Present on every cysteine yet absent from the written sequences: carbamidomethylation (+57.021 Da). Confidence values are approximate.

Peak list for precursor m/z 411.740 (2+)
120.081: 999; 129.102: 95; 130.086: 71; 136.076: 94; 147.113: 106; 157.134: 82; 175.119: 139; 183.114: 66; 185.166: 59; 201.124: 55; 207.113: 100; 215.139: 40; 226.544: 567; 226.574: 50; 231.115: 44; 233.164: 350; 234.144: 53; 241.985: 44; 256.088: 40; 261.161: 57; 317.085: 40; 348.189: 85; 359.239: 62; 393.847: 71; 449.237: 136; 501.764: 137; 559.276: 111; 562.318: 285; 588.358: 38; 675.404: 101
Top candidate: FLLTNSK
Reliability: near certain, 99%
Other possibilities: -
PTMs: none | Elemental formula: C38H63N9O11 | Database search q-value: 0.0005 | Source protein: Cystathionine beta-lyase (FOMPIDRAFT_1145026, S8FT33) | Observed mass: 821.465 Da | Residues whose order the peaks leave open: none
What each peak is:
120.081: 999 (F immonium); 129.102: 95 (y1-H2O); 130.086: 71 (y1-NH3); 136.076: 94 (none); 147.113: 106 (y1); 157.134: 82 (none); 175.119: 139 (none); 183.114: 66 (none); 185.166: 59 (none); 201.124: 55 (none); 207.113: 100 (none); 215.139: 40 (internal LT); 226.544: 567 (none); 226.574: 50 (none); 231.115: 44 (none); 233.164: 350 (a2); 234.144: 53 (y2); 241.985: 44 (none); 256.088: 40 (none); 261.161: 57 (b2); 317.085: 40 (none); 348.189: 85 (y3); 359.239: 62 (none); 393.847: 71 (none); 449.237: 136 (y4); 501.764: 137 (none); 559.276: 111 (none); 562.318: 285 (y5); 588.358: 38 (none); 675.404: 101 (y6)

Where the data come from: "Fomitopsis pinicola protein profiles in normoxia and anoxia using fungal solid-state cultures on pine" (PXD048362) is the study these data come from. The sample is from Fomitopsis pinicola. Protein digestion was performed with trypsin. Mass spectrometer used: Orbitrap Exploris 480.